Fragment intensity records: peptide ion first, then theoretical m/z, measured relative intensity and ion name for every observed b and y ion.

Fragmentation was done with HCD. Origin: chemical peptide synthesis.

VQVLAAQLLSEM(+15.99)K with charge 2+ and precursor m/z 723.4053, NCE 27
147.113 = 30 = y1+, 228.134 = 1000 = b2+
294.148 = 80 = y2+, 327.203 = 500 = b3+
423.191 = 50 = y3+, 440.287 = 90 = b4+
510.223 = 330 = y4+, 511.324 = 70 = b5+
560.308 = 20 = y10++, 582.361 = 40 = b6+
609.842 = 30 = y11++, 623.307 = 120 = y5+
673.871 = 10 = y12++, 710.420 = 30 = b7+
736.391 = 110 = y6+, 823.504 = 70 = b8+
864.450 = 120 = y7+, 935.487 = 350 = y8+
1006.524 = 450 = y9+, 1119.608 = 450 = y10+
1218.676 = 470 = y11+

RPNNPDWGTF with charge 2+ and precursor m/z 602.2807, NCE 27
166.086 = 610 = y1+, 254.161 = 60 = b2+
267.134 = 440 = y2+, 324.155 = 80 = y3+
347.667 = 40 = b6++, 368.204 = 50 = b3+
440.707 = 110 = b7++, 469.217 = 270 = b8++
482.247 = 430 = b4+, 510.235 = 50 = y4+
519.741 = 400 = b9++, 579.300 = 30 = b5+
694.327 = 1000 = b6+, 722.314 = 130 = y6+
880.406 = 770 = b7+, 937.427 = 920 = b8+
1038.475 = 510 = b9+

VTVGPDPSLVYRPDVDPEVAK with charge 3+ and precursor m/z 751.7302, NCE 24
147.113 = 20 = y1+, 201.123 = 580 = b2+
218.150 = 40 = y2+, 300.192 = 30 = b3+
317.218 = 30 = y3+, 357.213 = 270 = b4+
543.314 = 420 = y5+, 563.299 = 20 = y10++
569.293 = 40 = b6+, 644.830 = 30 = y11++
666.346 = 10 = b7+, 694.364 = 50 = y12++
750.906 = 20 = y13++, 757.409 = 20 = y7+
794.422 = 20 = y14++, 842.949 = 660 = y15++
855.938 = 30 = b16++, 900.462 = 70 = y16++
904.465 = 10 = b17++, 948.989 = 660 = y17++
968.986 = 20 = b18++, 969.489 = 30 = y9+
977.499 = 1000 = y18++, 1027.034 = 390 = y19++
1077.557 = 40 = y20++

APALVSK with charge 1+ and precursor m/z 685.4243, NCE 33
147.113 = 160 = y1+, 169.097 = 330 = b2+
234.145 = 310 = y2+, 240.134 = 740 = b3+
333.213 = 380 = y3+, 353.218 = 1000 = b4+
446.297 = 270 = y4+, 452.287 = 460 = b5+
517.334 = 60 = y5+, 539.319 = 80 = b6+
614.387 = 140 = y6+

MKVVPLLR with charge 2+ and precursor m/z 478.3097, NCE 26
175.119 = 30 = y1+, 260.143 = 250 = b2+
359.211 = 210 = b3+, 412.789 = 170 = y7++
458.280 = 110 = b4+, 498.340 = 490 = y4+
597.408 = 420 = y5+, 696.477 = 1000 = y6+
824.572 = 90 = y7+

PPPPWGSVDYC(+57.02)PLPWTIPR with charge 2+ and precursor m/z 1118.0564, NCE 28
195.113 = 60 = b2+, 272.172 = 50 = y2+
769.436 = 50 = y6+, 933.446 = 80 = b9+
972.477 = 40 = y16++, 979.572 = 40 = y8+
1021.004 = 1000 = y17++, 1069.530 = 370 = y18++
1139.603 = 20 = y9+, 1302.666 = 70 = y10+
1417.693 = 20 = y11+

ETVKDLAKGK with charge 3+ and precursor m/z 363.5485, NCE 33
147.113 = 205 = y1+, 166.618 = 23 = y3++
202.137 = 91 = y4++, 204.134 = 1000 = y2+
231.098 = 45 = b2+, 258.679 = 136 = y5++
316.192 = 34 = y6++, 332.229 = 636 = y3+
380.240 = 341 = y7++, 403.266 = 898 = y4+
429.774 = 68 = y8++, 458.261 = 11 = b4+
471.766 = 45 = b9++, 480.298 = 23 = y9++
516.350 = 227 = y5+, 573.288 = 45 = b5+
631.377 = 568 = y6+, 759.472 = 170 = y7+

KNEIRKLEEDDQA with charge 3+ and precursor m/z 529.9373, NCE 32
218.114 = 40 = y2+, 243.145 = 40 = b2+
372.188 = 60 = b3+, 441.780 = 30 = b7++
506.301 = 90 = b8++, 570.822 = 180 = b9++
628.336 = 410 = b10++, 673.333 = 20 = y11++
685.849 = 1000 = b11++, 730.355 = 40 = y12++
749.878 = 210 = b12++, 769.468 = 20 = b6+
882.552 = 20 = b7+

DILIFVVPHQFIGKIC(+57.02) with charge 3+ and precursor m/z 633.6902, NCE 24
179.048 = 40 = y1+, 229.118 = 400 = b2+
292.133 = 40 = y2+, 342.202 = 530 = b3+
455.286 = 170 = b4+, 477.249 = 40 = y4+
501.763 = 40 = y8++, 550.289 = 340 = y9++
599.824 = 180 = y10++, 602.355 = 40 = b5+
649.358 = 220 = y11++, 701.423 = 30 = b6+
722.892 = 1000 = y12++, 737.401 = 20 = y6+
779.434 = 420 = y13++, 835.976 = 240 = y14++
1099.572 = 90 = y9+, 1198.640 = 10 = y10+